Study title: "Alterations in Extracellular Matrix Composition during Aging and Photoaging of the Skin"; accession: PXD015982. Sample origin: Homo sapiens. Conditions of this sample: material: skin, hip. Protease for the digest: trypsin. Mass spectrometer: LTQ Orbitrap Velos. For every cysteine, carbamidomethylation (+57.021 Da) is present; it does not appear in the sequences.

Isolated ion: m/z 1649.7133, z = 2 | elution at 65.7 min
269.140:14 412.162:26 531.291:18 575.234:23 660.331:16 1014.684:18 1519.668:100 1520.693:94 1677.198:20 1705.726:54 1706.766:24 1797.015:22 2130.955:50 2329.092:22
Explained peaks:
- 531.291: y4+
- 660.331: y5+ +E
- 1519.668: y11+
- 1705.726: y13+ +GE
- 2130.955: y17+
- 2329.092: y19+ +PT
- 412.162: b3-NH3+
- 575.234: b4-NH3+
Proposed peptide: QWNYACM[Oxidation]PTPQSLGEPTECWWEEINR, 60%; other, 40%
Observed mass: 3297.412 Da